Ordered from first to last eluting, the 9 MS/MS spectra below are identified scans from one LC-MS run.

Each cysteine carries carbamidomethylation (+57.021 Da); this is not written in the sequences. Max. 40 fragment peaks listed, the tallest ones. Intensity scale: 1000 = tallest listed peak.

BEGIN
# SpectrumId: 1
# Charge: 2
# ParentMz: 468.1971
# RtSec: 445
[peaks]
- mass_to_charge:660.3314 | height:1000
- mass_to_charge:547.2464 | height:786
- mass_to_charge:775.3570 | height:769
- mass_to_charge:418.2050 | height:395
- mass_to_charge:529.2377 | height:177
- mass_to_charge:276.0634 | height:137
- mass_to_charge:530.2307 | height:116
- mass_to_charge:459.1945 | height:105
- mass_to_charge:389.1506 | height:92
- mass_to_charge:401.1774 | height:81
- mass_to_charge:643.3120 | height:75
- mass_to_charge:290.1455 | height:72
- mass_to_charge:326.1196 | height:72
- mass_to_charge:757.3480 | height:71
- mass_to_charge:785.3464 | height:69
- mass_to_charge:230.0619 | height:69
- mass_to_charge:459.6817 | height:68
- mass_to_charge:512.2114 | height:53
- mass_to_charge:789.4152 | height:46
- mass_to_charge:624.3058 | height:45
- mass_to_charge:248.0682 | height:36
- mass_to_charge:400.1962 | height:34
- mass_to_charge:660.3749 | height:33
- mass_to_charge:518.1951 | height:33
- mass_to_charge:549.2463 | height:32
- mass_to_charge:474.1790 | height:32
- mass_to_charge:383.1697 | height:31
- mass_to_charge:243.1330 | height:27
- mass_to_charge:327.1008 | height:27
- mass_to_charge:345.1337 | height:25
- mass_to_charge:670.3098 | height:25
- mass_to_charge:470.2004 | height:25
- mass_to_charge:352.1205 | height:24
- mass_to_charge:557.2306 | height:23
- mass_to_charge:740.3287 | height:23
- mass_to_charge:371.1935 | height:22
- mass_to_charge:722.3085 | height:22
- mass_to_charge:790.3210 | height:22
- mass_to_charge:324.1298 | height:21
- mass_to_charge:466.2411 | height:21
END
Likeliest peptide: CDLEQDR
Est. probability: 99%
Error: -1.9 ppm
Share of listed intensity explained: 81%
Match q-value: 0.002
Residues the ladder does not order: D6-R7
Fragment ions: 660.3314 y5, 547.2464 y4, 775.3570 y6, 418.2050 y3, 529.2377 y4-H2O, 276.0634 b2, 459.1945 prec-H2O++, 389.1506 b3, 401.1774 y3-NH3, 290.1455 y2, 757.3480 y6-H2O, 459.6817 prec-NH3++, 248.0682 a2, 400.1962 y3-H2O, 518.1951 b4, 243.1330 int(LE), 371.1935 int(LEQ)

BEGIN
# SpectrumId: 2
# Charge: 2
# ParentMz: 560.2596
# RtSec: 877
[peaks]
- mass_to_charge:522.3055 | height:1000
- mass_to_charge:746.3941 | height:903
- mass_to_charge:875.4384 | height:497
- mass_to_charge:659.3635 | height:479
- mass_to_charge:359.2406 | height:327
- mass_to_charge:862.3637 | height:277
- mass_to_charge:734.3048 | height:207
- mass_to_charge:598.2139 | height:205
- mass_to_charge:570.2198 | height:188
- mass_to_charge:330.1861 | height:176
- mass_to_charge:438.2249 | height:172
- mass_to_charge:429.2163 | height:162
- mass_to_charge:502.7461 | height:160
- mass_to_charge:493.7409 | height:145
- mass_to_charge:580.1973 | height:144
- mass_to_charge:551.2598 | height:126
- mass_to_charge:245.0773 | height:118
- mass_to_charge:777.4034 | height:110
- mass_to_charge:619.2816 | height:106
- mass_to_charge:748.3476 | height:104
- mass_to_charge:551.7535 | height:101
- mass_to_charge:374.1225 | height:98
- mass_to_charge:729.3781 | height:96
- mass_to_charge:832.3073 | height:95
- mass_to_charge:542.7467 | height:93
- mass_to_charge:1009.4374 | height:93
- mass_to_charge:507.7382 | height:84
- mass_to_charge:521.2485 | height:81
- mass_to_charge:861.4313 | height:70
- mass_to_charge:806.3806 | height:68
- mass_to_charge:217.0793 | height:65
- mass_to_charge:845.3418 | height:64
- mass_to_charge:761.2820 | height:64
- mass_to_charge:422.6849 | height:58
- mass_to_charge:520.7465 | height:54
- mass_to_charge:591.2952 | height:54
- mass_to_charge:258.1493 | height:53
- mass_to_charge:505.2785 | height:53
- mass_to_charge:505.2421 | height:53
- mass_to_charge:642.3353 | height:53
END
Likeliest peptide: DEESHYALR
Est. probability: 99%
Error: +4.8 ppm
Share of listed intensity explained: 77%
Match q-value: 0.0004
Residues the ladder does not order: L8-R9
Fragment ions: 522.3055 y4, 746.3941 y6, 875.4384 y7, 659.3635 y5, 359.2406 y3, 598.2139 b5, 570.2198 a5, 330.1861 y5++, 438.2249 y7++, 429.2163 y7-H2O++, 502.7461 y8++, 493.7409 y8-H2O++, 580.1973 b5-H2O, 551.2598 prec-H2O++, 245.0773 b2, 551.7535 prec-NH3++, 374.1225 b3, 729.3781 y6-NH3, 832.3073 b7, 217.0793 a2, 761.2820 b6, 505.2785 y4-NH3, 642.3353 y5-NH3

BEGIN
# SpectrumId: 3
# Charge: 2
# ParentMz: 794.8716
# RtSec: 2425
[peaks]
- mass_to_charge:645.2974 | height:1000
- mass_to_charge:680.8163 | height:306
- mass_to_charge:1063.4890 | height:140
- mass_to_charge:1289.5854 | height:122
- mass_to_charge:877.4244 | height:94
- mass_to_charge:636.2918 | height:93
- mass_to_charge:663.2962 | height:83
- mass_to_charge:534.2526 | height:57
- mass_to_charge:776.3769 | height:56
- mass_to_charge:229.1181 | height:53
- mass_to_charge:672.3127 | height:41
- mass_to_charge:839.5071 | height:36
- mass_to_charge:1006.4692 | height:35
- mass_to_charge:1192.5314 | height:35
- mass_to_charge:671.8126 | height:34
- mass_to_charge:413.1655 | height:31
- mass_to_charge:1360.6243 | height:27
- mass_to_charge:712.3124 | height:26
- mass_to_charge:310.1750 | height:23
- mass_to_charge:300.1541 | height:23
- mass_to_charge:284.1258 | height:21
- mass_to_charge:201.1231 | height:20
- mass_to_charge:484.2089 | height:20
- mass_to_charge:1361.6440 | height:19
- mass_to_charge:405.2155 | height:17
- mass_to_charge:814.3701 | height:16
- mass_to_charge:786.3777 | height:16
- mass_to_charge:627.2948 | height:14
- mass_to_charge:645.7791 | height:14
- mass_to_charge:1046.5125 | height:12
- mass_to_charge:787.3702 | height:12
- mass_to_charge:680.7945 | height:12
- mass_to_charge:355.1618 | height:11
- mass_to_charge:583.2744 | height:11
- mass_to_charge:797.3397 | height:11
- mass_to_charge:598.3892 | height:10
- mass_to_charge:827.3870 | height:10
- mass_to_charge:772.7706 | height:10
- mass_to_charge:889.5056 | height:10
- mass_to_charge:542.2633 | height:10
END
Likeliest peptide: DIAPEGETIEETER
Est. probability: 99%
Error: +1.4 ppm
Share of listed intensity explained: 90%
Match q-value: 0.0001
Residues the ladder does not order: D1-I2, E11-R14
Fragment ions: 645.2974 y11++, 680.8163 y12++, 1063.4890 y9, 1289.5854 y11, 877.4244 y7, 636.2918 y11-H2O++, 663.2962 y5, 534.2526 y4, 776.3769 y6, 229.1181 b2, 672.3127 y12-H2O++ iso1, 1006.4692 y8, 1192.5314 y10, 671.8126 y12-H2O++, 413.1655 int(PEGE), 1360.6243 y12, 712.3124 b7, 300.1541 b3, 284.1258 int(PEG), 201.1231 a2, 627.2948 int(PEGETI), 355.1618 int(APEG), 583.2744 b6

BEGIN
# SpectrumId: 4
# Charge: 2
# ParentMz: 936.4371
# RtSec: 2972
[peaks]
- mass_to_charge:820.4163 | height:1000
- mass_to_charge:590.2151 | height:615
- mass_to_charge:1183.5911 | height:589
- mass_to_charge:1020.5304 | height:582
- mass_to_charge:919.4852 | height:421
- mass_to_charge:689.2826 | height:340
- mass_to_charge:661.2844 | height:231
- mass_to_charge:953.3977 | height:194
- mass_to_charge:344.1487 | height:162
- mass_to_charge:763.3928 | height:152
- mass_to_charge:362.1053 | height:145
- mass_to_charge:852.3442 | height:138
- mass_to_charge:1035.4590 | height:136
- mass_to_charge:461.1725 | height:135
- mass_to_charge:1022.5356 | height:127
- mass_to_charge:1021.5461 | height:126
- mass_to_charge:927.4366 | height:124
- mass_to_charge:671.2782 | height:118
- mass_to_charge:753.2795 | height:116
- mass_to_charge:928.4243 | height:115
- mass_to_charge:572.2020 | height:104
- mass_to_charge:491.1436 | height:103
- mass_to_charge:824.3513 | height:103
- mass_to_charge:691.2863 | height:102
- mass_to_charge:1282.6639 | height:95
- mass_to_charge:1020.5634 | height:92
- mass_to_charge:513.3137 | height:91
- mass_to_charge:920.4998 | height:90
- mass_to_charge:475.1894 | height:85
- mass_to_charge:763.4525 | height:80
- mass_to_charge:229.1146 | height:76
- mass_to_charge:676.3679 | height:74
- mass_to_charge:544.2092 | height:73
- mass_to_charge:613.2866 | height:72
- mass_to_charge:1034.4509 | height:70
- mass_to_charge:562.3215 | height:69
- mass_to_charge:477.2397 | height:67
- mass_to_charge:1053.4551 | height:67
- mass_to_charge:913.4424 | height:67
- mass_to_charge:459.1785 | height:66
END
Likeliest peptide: VEDMDVYTVGSNTNSLK
Est. probability: 99%
Error: -1.2 ppm
Share of listed intensity explained: 77%
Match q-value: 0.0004
Residues the ladder does not order: V1-E2, T13-K17
Fragment ions: 820.4163 y8, 590.2151 b5, 1183.5911 y11, 1020.5304 y10, 919.4852 y9, 689.2826 b6, 661.2844 a6, 953.3977 b8, 344.1487 b3, 763.3928 y7, 852.3442 b7, 461.1725 int(DMDV), 927.4366 prec-H2O++, 671.2782 b6-H2O, 572.2020 b5-H2O, 491.1436 int(EDMD), 824.3513 a7, 1282.6639 y12, 475.1894 b4, 229.1146 b2, 676.3679 y6, 1034.4509 b9-H2O, 562.3215 y5

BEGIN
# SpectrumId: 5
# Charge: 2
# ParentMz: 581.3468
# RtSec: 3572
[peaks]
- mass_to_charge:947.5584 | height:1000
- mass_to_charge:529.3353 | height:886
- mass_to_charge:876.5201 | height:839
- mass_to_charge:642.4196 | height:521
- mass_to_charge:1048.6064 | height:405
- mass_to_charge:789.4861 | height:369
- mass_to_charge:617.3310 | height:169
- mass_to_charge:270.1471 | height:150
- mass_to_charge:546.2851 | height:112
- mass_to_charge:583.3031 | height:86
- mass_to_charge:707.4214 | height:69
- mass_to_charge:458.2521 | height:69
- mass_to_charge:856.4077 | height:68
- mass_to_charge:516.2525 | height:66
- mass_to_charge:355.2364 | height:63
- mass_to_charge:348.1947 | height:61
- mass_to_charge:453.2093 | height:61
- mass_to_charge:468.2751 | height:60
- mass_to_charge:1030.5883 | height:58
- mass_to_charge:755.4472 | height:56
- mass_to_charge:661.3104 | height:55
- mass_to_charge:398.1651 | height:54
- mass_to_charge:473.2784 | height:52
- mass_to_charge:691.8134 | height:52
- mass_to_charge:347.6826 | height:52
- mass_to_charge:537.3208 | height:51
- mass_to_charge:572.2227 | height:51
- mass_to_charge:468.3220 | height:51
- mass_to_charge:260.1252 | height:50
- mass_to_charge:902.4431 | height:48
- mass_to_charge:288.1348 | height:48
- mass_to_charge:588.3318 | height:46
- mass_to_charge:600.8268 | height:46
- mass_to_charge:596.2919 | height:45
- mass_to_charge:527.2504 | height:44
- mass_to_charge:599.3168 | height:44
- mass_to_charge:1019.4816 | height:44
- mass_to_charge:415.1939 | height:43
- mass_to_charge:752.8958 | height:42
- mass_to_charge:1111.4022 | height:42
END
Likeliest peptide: ITASFLPTAIK
Est. probability: 99%
Error: -1.3 ppm
Share of listed intensity explained: 71%
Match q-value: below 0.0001
Residues the ladder does not order: P7-K11
Fragment ions: 947.5584 y9, 529.3353 y5, 876.5201 y8, 642.4196 y6, 1048.6064 y10, 789.4861 y7, 270.1471 int(PTA), 348.1947 int(SFL), 1030.5883 y10-H2O, 260.1252 int(TAS)

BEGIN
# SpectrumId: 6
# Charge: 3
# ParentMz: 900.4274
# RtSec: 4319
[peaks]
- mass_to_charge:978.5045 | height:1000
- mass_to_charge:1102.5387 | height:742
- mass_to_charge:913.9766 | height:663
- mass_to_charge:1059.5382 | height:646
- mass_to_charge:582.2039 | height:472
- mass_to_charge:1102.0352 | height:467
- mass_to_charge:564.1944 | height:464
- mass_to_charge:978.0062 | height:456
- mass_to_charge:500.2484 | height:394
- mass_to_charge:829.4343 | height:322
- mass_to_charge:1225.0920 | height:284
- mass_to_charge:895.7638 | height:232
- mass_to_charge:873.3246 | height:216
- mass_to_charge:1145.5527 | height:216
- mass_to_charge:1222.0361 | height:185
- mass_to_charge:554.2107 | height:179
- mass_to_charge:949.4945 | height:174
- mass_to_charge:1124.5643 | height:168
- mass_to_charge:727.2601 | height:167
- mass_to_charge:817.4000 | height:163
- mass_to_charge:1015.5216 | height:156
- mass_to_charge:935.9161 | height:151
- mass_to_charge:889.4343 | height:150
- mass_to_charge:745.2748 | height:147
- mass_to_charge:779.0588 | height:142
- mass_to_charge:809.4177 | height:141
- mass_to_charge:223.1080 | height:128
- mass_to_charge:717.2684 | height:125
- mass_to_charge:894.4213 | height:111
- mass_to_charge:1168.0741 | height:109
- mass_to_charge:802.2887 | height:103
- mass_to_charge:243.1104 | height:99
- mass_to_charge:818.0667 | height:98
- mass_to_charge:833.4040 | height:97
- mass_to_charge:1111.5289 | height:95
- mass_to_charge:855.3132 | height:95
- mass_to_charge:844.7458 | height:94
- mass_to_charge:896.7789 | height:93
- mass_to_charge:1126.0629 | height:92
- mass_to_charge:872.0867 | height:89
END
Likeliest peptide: SYDSEYGAPLVDHHIWPALMQGGR
Est. probability: 90%
Error: +0.2 ppm
Share of listed intensity explained: 59%
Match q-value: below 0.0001
Residues the ladder does not order: S1-Y2, D3-E5, P9-I15, P17-R24
Fragment ions: 978.5045 y18++ iso1, 913.9766 y16++, 1059.5382 y19++, 582.2039 b5, 564.1944 b5-H2O, 978.0062 y18++, 829.4343 y8, 1225.0920 y22++, 873.3246 b8, 554.2107 a5, 949.4945 y17++, 727.2601 b6-H2O, 1015.5216 y9, 935.9161 b16++, 223.1080 a2, 894.4213 prec-H2O+++, 802.2887 b7, 243.1104 int(QGG), 855.3132 b8-H2O

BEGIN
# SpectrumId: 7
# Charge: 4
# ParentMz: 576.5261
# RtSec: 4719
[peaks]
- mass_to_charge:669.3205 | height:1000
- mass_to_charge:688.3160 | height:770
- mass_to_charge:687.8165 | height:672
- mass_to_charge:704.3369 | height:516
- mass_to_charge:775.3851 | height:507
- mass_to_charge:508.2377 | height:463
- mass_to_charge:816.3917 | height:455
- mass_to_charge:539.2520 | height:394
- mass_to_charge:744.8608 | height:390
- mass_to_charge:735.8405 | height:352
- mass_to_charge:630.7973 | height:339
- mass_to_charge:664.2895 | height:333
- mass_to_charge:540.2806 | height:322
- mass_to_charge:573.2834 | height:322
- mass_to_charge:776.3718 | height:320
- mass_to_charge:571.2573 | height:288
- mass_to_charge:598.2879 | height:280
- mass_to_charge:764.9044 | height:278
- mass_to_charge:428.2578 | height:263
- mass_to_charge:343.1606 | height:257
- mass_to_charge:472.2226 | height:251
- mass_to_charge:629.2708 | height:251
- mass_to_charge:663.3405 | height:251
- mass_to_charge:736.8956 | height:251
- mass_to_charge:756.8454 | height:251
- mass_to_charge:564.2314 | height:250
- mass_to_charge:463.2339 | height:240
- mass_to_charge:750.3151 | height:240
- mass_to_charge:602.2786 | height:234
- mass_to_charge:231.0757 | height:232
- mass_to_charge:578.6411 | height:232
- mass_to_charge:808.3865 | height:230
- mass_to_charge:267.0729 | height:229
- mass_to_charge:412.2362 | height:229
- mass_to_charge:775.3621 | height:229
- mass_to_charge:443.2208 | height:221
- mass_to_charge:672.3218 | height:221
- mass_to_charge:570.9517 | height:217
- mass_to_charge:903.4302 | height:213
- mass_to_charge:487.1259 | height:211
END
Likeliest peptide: VNAMSAELLNDLEQAFDHASK
Est. probability: 90%
Error: -6.4 ppm
Share of listed intensity explained: 32%
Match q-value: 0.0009
Residues the ladder does not order: V1-L8, L12-E13, Q14-A15, F16-K21
Fragment ions: 688.3160 y12++ iso1, 687.8165 y12++, 704.3369 y6, 816.3917 b8, 539.2520 y5-H2O, 735.8405 y13-NH3++, 630.7973 y11++, 573.2834 y10++, 343.1606 int(LND), 903.4302 y8

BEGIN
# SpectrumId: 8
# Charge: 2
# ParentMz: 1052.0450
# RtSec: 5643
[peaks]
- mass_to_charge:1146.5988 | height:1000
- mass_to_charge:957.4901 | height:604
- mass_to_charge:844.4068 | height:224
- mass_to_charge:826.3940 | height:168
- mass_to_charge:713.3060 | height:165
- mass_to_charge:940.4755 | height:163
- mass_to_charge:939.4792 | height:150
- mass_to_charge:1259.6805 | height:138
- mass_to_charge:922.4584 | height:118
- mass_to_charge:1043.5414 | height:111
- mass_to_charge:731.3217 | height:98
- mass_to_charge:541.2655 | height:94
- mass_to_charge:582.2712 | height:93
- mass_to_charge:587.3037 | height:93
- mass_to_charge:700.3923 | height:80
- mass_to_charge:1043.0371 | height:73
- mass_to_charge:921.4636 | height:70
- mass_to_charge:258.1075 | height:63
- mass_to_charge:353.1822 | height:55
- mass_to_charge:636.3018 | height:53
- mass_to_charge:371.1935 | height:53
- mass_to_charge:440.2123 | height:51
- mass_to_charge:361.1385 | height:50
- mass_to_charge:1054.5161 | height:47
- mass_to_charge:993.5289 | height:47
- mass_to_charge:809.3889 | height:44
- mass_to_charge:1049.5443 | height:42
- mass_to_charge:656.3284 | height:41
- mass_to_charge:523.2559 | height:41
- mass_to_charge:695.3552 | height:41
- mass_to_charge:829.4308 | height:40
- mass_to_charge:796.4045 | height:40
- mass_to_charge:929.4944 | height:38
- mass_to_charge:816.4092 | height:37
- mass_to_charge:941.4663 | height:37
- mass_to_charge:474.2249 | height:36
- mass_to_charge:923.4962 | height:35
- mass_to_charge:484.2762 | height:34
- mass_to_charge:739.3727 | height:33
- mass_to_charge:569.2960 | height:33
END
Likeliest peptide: EQLSTGDLLPGPVTLMFER
Est. probability: 99%
Error: +1.7 ppm
Share of listed intensity explained: 81%
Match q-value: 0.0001
Residues the ladder does not order: E1-Q2, S4-D7, G11-V13, M16-R19
Fragment ions: 1146.5988 y10, 957.4901 b9, 844.4068 b8, 826.3940 b8-H2O, 713.3060 b7-H2O, 940.4755 b9-H2O iso1, 939.4792 b9-H2O, 1259.6805 y11, 1043.5414 prec-H2O++ iso1, 731.3217 b7, 541.2655 b5-H2O, 582.2712 y4, 1043.0371 prec-H2O++, 258.1075 b2, 353.1822 b3-H2O, 371.1935 b3, 440.2123 b4-H2O, 361.1385 int(STGD), 1049.5443 y9, 695.3552 y5, 796.4045 y6, 929.4944 a9, 816.4092 a8, 923.4962 y17++

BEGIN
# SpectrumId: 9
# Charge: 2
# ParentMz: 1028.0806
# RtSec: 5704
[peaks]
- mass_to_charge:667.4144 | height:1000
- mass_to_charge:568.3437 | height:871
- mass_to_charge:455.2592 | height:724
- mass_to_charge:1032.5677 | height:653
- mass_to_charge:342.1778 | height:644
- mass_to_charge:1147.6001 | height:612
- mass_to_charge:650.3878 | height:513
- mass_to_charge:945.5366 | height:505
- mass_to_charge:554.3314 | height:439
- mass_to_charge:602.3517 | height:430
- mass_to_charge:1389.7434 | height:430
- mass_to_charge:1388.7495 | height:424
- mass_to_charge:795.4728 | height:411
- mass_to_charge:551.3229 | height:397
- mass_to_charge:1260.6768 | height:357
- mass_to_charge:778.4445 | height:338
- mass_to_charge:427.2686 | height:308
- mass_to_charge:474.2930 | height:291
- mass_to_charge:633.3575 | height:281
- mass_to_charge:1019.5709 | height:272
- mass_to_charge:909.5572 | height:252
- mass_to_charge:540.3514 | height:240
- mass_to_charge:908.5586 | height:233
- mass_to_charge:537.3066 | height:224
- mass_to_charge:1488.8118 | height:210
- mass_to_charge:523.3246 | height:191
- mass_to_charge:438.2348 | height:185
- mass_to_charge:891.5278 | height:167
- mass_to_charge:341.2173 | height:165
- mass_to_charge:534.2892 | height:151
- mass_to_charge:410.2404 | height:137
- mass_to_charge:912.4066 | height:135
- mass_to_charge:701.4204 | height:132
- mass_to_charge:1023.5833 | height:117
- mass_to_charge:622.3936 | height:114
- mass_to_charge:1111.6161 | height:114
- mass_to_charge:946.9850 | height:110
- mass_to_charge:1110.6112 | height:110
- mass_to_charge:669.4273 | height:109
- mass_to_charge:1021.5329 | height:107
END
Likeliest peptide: LNNLLVQLDSPFVQDVLK
Est. probability: 99%
Error: +2.7 ppm
Share of listed intensity explained: 83%
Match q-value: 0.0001
Residues the ladder does not order: L1-N3, P11-F12, D15-K18
Fragment ions: 667.4144 b6, 568.3437 b5, 455.2592 b4, 1032.5677 y9, 342.1778 b3, 1147.6001 y10, 650.3878 b6-NH3, 945.5366 y8, 602.3517 y5, 1389.7434 y12 iso1, 1388.7495 y12, 795.4728 b7, 551.3229 b5-NH3, 1260.6768 y11, 778.4445 b7-NH3, 427.2686 a4, 474.2930 y4, 1019.5709 prec-NH3++, 909.5572 b8 iso1, 540.3514 a5, 908.5586 b8, 438.2348 b4-NH3, 891.5278 b8-NH3, 341.2173 int(NLL), 701.4204 y6, 1023.5833 b9, 1111.6161 b10 iso1, 1110.6112 b10

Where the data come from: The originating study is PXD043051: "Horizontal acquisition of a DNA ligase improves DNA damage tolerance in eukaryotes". The sample was prepared from Adineta vaga. Experimental condition: material: whole animal soluble protein extract. enzyme=trypsin. Instrument for these spectra: timsTOF Pro.